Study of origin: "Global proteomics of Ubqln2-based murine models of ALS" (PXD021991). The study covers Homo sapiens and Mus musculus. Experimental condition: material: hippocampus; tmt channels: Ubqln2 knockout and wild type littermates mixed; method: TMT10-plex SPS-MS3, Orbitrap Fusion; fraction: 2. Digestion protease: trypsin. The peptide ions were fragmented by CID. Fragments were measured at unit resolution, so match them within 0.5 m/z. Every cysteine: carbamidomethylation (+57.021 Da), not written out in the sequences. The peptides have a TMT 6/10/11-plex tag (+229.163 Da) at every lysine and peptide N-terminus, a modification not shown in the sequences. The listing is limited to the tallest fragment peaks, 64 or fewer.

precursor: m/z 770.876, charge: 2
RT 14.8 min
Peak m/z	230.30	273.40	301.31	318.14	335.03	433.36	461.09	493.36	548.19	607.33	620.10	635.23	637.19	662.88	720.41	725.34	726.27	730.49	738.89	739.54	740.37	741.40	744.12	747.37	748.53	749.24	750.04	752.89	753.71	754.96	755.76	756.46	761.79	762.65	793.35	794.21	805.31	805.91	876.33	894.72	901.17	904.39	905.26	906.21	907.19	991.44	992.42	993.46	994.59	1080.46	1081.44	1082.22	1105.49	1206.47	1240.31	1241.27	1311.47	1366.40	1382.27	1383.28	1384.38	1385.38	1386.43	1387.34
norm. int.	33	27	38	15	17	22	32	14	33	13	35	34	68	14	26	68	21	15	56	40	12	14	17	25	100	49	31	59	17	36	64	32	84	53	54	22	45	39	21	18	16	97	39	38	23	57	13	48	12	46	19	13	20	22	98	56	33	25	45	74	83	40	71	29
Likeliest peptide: ACSSLGVSGGTCR
Match confidence: firm
Alternative assignments: none close
Modifications: only the fixed ones | Molecular formula: C57[13C]4H106N19[15N]O22S2 | Bond coverage: 10 of 12 | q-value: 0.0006 | Measured neutral mass: 1539.737 Da | Order taken from the database: C12-R13
Labelled peaks:
y2	335.03
y6	637.19
y8	793.35
y10	993.46
y11	1080.46
y12	1240.31
b2	461.09
b3	548.19
b4	635.23
b6	805.31
b7	904.39
b8	991.44
b10	1105.49
b11	1206.47
y2-NH3	318.14
a4	607.33
a5	720.41
p-H2O 2+	761.79
y8 13C	794.21
b7 13C	905.26
b8 13C	992.42
y10 13C	994.59
y11 13C	1081.44
y12 13C	1241.27